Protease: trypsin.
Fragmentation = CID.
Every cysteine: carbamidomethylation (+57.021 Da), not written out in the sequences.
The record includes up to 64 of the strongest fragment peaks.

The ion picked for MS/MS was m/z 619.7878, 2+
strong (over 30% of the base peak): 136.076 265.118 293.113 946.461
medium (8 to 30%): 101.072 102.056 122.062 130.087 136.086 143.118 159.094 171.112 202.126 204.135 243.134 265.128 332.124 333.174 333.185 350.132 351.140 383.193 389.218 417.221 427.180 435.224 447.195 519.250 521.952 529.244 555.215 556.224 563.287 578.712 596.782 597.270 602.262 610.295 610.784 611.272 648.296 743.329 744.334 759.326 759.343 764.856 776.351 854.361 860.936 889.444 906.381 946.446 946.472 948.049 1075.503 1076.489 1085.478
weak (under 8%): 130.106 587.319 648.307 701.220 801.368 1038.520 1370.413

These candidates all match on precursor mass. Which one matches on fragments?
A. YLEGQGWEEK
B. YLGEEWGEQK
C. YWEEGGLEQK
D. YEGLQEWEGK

Pick D, YEGLQEWEGK.

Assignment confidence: very high, 99%
Peak annotations: 204.135 = y_2 | 333.174 = y_3 | 519.250 = y_4 | 648.296 = y_5 | 776.351 = y_6 | 889.444 = y_7 | 946.461 = y_8 | 1075.503 = y_9 | 293.113 = b_2 | 350.132 = b_3 | 130.087 = y_1-NH3 | 759.326 = y_6-NH3 | 529.244 = y_9-H2O^2+ | 332.124 = b_3-H2O | 265.118 = a_2 | 610.784 = p-H2O^2+ | 611.272 = p-NH3^2+ | 143.118 = internal GL-CO | 171.112 = internal GL | 101.072 = Imm-Q | 136.076 = Imm-Y | 159.094 = Imm-W